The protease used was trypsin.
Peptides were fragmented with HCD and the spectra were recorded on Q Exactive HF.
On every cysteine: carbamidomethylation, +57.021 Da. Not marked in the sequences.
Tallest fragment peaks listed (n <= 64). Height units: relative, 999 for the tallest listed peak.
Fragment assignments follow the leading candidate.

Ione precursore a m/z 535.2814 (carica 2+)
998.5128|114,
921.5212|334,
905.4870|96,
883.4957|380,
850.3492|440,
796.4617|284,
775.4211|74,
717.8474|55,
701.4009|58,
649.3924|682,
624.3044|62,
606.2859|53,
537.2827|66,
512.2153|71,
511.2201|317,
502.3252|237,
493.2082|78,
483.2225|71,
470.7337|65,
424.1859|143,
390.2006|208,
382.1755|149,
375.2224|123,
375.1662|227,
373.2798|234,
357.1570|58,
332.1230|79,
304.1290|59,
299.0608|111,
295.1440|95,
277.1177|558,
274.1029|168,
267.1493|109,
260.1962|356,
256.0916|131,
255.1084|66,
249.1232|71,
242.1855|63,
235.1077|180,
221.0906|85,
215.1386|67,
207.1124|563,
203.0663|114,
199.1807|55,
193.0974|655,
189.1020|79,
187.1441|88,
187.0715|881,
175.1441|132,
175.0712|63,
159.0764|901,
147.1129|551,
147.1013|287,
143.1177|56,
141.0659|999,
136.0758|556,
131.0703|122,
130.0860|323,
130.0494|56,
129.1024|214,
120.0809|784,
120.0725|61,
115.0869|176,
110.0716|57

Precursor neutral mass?
1068.548 Da. Working: subtract the proton mass 1.00728 from the m/z, then multiply by 2.

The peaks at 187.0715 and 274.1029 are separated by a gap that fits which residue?
Gap: 87.0314 | Match: serine (S) | Residue mass: 87.0320

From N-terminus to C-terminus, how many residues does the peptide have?
It contains 9 residues.

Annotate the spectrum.
147.11: y1 +K | 260.20: y2 +I | 373.28: y3 +I | 502.33: y4 +E | 649.39: y5 +F | 796.46: y6 +F | 883.50: y7 +S | 998.51: y8 +D | 187.07: b2 +AD | 274.10: b3 +S | 129.10: y1-H2O | 130.09: y1-NH3 | 242.19: y2-H2O | 256.09: b3-H2O | 159.08: a2 | 175.07: internal DS-CO | 203.07: internal DS | 207.11: internal SF-CO | 235.11: internal SF | 249.12: internal FE-CO | 267.15: internal FF-CO | 277.12: internal FE | 295.14: internal FF | 382.18: internal SFF | 390.20: internal FEI | 424.19: internal FFE | 511.22: internal SFFE | 120.08: immonium F

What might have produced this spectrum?
ADSFFEIIK
Conf.: 99%

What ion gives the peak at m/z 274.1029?
The signal at m/z 274.1029 corresponds to b3, namely the first 3 residues (ADS), charge 1+.

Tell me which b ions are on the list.
b2 and b3.

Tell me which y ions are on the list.
y1, y2, y3, y4, y5, y6, y7 and y8.

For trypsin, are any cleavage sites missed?
Missed cleavages: none.